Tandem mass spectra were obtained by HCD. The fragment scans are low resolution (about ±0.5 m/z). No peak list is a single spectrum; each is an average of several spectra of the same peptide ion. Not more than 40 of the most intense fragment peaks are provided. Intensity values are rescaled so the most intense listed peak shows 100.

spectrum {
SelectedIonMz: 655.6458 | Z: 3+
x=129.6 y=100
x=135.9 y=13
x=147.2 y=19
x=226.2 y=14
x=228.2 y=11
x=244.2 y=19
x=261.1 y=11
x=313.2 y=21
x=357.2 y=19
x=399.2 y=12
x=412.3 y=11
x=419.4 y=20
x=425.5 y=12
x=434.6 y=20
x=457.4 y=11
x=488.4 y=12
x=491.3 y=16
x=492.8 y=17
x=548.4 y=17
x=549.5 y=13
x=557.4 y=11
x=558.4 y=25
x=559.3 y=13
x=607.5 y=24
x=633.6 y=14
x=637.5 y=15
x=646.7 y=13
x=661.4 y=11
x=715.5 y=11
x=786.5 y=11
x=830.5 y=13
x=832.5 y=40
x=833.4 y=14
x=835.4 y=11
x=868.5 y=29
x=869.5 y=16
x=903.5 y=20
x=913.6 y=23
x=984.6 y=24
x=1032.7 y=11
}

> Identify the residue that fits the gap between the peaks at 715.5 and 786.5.
Gap 71.0: alanine (A), residue mass 71.0.

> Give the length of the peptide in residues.
The peptide is 19 residues long.

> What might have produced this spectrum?
VKPSTSDAM[Oxidation]EAGNLESANK 0.99

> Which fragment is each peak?
147.2 y1; 228.2 b2; 244.2 y2-NH3; 261.1 y2; 412.3 b4; 419.4 y4; 548.4 y5; 558.4 b11-H2O++; 661.4 y6; 715.5 b7; 786.5 b8; 832.5 y8; 833.4 y8 isotope; 903.5 y9; 1032.7 y10

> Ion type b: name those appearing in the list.
b2, b4, b7 and b8.

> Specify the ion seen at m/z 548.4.
Assignment for m/z 548.4: y5, i.e. the last 5 residues (ESANK), charge 1+.

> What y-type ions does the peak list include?
y1, y2, y4, y5, y6, y8, y9 and y10.